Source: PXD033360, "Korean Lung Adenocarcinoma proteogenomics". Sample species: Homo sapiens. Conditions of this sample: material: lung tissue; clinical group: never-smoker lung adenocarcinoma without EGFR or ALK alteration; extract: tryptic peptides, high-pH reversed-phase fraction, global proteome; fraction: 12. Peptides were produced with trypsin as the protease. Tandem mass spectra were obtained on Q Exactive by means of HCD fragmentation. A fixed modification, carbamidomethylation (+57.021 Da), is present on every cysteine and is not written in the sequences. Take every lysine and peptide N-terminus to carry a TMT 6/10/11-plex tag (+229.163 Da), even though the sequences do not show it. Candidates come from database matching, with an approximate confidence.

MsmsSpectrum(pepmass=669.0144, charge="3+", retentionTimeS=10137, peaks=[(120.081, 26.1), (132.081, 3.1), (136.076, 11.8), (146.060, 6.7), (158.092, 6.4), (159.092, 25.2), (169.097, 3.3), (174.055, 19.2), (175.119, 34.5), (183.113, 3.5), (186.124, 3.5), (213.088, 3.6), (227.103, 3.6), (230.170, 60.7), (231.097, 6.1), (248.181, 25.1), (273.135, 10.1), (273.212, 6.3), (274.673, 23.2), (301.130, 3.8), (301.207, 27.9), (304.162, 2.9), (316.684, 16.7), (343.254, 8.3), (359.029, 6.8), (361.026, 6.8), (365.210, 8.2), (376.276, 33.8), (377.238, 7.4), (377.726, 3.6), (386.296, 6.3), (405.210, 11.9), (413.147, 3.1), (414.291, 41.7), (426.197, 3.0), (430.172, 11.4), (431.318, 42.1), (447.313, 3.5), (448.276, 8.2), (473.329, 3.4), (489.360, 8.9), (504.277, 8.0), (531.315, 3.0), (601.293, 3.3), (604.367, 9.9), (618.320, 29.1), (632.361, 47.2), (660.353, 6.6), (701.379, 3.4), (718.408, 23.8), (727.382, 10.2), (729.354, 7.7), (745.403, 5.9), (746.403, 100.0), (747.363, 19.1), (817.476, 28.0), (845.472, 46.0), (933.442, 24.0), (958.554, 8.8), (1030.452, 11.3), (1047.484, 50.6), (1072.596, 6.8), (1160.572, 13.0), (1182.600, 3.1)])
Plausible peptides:
1. AIW[Dioxidation]NVINWENVTER, probability 0.90
Formula: C87[13C]4H138N23[15N]O27; Calculated mass: 2004.0268 Da; Bonds covered: 13 of 13; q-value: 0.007; Protein's organism: Homo sapiens; Neutral mass: 2004.021 Da
Marked peaks:
158.092  y1-NH3
159.092  imm. W
175.119  y1
213.088  int(TE-H2O)
230.170  tag ion
231.097  int(TE)
273.135  int(NW-CO)
273.212  a1
301.130  int(NW)
301.207  b1
304.162  y2
386.296  a2
405.210  y3
414.291  b2
430.172  int(NWE)
504.277  y4
601.293  y5-NH3
604.367  a3
618.320  y5
632.361  b3
718.408  a4
729.354  y6-H2O
746.403  b4
747.363  y6
817.476  a5
845.472  b5
933.442  y7
958.554  b6
1030.452  y8-NH3
1047.484  y8
1072.596  b7
1160.572  y9